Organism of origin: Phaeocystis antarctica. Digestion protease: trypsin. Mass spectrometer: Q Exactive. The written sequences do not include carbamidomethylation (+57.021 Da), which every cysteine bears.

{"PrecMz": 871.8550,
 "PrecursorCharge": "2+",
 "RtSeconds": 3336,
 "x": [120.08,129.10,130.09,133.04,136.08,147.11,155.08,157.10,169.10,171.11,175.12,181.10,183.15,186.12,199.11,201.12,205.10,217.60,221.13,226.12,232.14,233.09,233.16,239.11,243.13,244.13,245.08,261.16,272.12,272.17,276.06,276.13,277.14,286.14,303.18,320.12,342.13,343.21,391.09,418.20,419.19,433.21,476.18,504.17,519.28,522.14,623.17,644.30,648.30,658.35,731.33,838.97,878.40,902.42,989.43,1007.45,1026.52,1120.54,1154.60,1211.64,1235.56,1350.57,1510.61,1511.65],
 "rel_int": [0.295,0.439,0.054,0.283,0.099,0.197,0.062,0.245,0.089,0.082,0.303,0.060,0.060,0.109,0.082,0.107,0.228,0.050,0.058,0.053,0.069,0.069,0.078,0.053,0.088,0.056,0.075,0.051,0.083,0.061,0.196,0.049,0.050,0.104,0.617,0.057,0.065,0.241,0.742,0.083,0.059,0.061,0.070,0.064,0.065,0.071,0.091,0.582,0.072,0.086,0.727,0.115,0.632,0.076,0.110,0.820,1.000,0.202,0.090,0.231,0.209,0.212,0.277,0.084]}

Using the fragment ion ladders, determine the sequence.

Given a precursor m/z of 871.8550 and a charge of 2+, the neutral mass equals 1741.695 Da.

In the y series, reading runs from the C-terminus and begins at water plus a proton (19.018):
y1 175.12: +156.10 = R
y2 232.14: +57.02 = G
y3 303.18: +71.04 = A
y4 418.20: +115.02 = D
y6 644.30: +226.10 = perhaps E + P (order unknown)
y7 731.33: +87.03 = S
y8 878.40: +147.07 = F
y9 1007.45: +129.05 = E
y10 1120.54: +113.09 = L/I
y11 1235.56: +115.02 = D
y12 1350.57: +115.01 = D
y13 1510.61: +160.04 = C(+57.02)
Beyond the last y ion, up to the whole peptide (MH+): 232.09 = perhaps M + T (order unknown)

Take a proton (1.007) as the start and read the b series from the N-terminus:
b2 233.09: +232.08 = perhaps M + T (order unknown)
b? 623.17: +390.08 = residues left unassigned

Together the steps give [232.08 Da]CDDLEFS[226.10 Da]DAGR, with each open stretch written as its mass. Each L may be isoleucine.

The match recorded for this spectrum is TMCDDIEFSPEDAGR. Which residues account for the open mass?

232.08 Da is TM, whose residues add up to 232.088.
226.10 Da is PE, whose residues add up to 226.095.
The peptide's calculated mass is 1741.692 Da.

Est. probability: 0.99
Fragment assignments:
  175.12 y1
  232.14 y2
  303.18 y3
  418.20 y4
  644.30 y6
  731.33 y7
  878.40 y8
  1007.45 y9
  1120.54 y10
  1235.56 y11
  1350.57 y12
  1510.61 y13
  233.09 b2
  623.17 b5
  989.43 y9-H2O
  205.10 a2
  243.13 internal IE
  245.08 internal ED
  276.06 internal CD
  342.13 internal PED
  391.09 internal CDD
  522.14 internal MCDD
  120.08 immonium F
  133.04 immonium C(cam)